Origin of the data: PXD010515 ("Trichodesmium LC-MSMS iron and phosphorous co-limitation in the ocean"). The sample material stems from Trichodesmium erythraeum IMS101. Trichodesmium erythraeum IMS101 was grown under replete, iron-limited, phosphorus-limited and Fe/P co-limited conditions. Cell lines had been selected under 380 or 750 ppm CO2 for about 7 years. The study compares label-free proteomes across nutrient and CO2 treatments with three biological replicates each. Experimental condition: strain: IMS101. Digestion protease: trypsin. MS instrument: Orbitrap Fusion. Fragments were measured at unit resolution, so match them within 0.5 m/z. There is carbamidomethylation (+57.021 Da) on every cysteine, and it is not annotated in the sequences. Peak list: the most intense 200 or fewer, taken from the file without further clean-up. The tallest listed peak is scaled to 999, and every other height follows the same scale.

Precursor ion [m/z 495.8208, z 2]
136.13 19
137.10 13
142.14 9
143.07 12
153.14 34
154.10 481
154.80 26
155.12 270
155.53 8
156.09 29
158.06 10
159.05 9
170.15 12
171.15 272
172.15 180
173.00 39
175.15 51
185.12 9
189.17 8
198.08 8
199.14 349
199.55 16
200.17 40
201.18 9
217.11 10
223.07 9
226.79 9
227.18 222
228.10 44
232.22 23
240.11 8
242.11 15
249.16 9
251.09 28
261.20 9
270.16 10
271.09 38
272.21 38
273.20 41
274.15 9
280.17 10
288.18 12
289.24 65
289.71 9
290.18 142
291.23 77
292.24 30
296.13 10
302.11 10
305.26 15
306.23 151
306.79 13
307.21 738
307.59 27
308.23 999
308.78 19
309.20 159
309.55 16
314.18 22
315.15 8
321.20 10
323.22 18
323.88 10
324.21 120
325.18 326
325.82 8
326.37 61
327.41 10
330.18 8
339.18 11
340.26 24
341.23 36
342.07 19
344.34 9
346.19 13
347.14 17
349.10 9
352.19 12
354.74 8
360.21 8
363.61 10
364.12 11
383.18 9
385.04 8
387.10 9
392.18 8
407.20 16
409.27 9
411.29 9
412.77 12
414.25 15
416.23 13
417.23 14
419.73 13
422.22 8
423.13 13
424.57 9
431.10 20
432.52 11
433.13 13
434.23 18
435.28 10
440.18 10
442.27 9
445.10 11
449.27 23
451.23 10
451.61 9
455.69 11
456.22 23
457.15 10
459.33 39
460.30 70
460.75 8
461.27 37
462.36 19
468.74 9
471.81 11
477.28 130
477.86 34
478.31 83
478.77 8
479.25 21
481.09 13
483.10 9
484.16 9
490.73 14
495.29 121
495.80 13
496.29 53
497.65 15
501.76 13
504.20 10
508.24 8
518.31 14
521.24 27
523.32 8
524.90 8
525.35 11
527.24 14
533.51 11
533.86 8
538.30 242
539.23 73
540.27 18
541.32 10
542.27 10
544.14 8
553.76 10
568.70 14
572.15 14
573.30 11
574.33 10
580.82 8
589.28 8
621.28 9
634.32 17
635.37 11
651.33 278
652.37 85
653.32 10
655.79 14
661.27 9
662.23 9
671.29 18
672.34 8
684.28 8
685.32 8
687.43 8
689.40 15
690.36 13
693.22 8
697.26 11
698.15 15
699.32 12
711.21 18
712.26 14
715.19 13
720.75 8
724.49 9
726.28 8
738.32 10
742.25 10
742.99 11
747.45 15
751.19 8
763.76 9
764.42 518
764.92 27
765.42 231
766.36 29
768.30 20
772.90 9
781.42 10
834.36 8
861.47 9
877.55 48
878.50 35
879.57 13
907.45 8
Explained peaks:
175.15 y1 +R
538.30 y4 +SYL
651.33 y5 +I
764.42 y6 +L
877.55 y7 +L
227.18 b2 +LL
340.26 b3 +L
271.09 y2-17
521.24 y4-17
199.14 a2
539.23 y4 isotope
652.37 y5 isotope
Assignment: LLLISYLR
Certainty: high
PTMs: none; Calculated mass: 989.6274 Da; Precursor error: -0.3 ppm; Intensity explained: 22%; Bonds covered: 5 of 7; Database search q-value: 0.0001; Protein: tRNA (guanine(46)-N(7))-methyltransferase (Tery_1288, Q116F5); Residues: 33-40; Observed mass: 989.627 Da